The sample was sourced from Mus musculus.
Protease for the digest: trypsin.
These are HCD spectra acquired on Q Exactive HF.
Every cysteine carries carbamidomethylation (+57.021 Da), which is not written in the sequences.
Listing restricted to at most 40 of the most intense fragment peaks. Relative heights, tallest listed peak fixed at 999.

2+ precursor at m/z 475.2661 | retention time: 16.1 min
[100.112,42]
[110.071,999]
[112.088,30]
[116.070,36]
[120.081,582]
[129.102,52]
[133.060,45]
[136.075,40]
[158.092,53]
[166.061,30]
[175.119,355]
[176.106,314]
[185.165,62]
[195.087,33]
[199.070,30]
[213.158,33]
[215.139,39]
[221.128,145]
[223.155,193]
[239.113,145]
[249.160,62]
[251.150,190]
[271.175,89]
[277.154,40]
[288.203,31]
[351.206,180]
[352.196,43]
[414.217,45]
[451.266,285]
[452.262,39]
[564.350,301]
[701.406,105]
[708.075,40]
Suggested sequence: FTHLYLR - 0.99
Mods: none
Monoisotopic mass: 948.5181 Da
Mass error: -0.5 ppm
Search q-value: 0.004
Protein match: NACHT, LRR and PYD domains-containing protein 3 (Nlrp3, Q8R4B8)
Specificity: one end was not made by the enzyme
Matched peaks: imm(H) at 110.071, imm(R-NH3) at 112.088, imm(F) at 120.081, imm(Y) at 136.075, y1-NH3 at 158.092, y1 at 175.119, a2 at 221.128, internal HL-CO at 223.155, internal TH at 239.113, internal LY-CO at 249.160, internal HL at 251.150, y2-NH3 at 271.175, internal LY at 277.154, y2 at 288.203, y5++ at 351.206, internal THL at 352.196, y3 at 451.266, y4 at 564.350, y5 at 701.406